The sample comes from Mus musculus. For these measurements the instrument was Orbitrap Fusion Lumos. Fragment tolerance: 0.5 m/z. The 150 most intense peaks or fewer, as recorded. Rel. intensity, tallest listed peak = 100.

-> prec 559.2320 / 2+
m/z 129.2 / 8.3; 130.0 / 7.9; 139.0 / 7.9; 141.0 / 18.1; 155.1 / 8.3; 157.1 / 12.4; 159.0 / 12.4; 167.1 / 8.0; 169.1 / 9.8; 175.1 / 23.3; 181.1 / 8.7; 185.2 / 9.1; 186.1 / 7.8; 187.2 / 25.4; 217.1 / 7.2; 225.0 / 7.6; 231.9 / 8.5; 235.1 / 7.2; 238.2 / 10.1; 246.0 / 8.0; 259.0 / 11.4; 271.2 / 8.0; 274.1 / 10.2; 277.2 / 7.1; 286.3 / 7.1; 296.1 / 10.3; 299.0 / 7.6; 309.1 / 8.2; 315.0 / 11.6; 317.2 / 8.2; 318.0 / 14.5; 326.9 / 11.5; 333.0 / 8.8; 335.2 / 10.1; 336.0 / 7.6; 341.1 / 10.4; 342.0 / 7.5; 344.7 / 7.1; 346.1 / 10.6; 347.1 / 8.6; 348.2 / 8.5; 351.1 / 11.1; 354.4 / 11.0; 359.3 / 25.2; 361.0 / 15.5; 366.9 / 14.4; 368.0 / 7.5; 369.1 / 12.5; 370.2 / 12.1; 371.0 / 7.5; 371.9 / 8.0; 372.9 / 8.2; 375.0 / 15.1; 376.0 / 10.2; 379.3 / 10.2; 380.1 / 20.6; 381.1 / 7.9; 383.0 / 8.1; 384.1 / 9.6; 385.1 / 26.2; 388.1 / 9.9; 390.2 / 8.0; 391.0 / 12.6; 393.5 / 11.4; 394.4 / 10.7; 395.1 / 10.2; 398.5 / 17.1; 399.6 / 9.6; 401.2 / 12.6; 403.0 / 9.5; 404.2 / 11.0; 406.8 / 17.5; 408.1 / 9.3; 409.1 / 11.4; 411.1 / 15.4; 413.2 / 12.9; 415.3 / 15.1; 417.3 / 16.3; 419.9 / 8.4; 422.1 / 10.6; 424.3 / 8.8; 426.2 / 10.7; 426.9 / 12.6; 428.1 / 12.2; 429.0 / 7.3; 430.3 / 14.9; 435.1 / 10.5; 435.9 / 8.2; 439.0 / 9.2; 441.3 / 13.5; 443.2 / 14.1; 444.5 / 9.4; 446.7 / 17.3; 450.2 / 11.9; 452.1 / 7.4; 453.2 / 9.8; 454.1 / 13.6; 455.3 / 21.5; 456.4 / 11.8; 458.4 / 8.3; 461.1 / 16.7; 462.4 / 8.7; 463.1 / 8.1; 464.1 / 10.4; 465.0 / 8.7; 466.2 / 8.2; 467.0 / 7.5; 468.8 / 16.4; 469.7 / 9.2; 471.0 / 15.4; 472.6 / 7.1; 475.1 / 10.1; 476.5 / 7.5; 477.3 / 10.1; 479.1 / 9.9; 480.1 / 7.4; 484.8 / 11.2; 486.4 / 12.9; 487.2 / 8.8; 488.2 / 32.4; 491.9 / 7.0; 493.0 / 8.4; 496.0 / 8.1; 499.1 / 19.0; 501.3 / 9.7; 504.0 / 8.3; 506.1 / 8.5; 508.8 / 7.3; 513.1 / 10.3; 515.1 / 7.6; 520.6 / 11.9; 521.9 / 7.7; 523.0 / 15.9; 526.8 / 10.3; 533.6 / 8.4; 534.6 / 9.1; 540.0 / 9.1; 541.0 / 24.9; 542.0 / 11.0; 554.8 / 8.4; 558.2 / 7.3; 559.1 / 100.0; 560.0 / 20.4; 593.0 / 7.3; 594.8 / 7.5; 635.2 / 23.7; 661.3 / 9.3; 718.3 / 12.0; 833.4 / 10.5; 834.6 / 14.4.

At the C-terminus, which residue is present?
That is arginine (R).

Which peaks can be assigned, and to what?
175.1 → y(1) +R
359.3 → y(3) +AL
488.2 → y(4) +E
635.2 → y(5) +F
187.2 → b(2) +AD
833.4 → y(7)-H3PO4
385.1 → b(4)-H3PO4
159.0 → a(2)
274.1 → a(3)

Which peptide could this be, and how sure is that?
ADDT[Phospho]FEALR (prob. 99%)